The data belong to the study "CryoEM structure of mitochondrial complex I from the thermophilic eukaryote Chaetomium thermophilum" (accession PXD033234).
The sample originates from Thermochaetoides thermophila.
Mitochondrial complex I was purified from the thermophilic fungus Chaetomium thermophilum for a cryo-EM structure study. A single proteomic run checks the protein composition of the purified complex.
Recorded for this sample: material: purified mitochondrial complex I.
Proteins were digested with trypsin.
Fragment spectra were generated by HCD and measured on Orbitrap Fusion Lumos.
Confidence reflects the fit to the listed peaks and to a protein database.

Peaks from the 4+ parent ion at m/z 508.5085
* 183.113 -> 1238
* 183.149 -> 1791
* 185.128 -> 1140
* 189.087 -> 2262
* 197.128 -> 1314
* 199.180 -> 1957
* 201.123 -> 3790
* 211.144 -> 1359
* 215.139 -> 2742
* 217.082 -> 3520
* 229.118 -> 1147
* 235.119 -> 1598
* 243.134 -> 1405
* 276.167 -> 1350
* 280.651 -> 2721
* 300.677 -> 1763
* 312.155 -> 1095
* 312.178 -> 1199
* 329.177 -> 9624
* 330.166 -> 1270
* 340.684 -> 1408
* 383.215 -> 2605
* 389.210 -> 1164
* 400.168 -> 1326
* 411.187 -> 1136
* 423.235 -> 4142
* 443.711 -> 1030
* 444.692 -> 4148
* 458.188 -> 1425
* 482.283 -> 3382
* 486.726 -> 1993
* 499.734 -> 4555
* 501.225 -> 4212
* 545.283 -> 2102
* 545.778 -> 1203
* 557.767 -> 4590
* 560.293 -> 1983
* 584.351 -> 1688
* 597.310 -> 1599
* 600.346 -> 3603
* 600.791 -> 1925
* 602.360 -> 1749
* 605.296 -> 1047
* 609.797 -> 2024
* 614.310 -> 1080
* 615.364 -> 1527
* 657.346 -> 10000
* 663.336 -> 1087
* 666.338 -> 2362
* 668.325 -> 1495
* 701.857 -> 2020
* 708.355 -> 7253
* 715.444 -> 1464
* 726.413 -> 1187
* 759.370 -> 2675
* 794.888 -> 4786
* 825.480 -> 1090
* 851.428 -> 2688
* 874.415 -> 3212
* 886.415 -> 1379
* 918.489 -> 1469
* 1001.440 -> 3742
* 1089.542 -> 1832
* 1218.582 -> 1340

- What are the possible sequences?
  LSELADALESKNYDVAHR, 99%

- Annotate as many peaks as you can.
  794.888 y14++, 201.123 b2, 482.283 y4, 874.415 y7, 851.428 y15++, 759.370 y13++, 383.215 y3, 666.338 y11++, 609.797 y10++, 701.857 y12++, 600.791 y10-H2O++, 1089.542 y9, 597.310 y5, 1218.582 y10, 330.166 b3, 183.113 b2-H2O, 312.178 y2, 312.155 b3-H2O
Probable second peptide in the scan: TVKTDYPLIDNDPHFTR/4 at m/z 508.76, with 276.167 y2, 423.235 y3, 560.293 y4, 657.346 y5, 708.355 b6, 886.415 y7, 918.489 b8, 1001.440 y8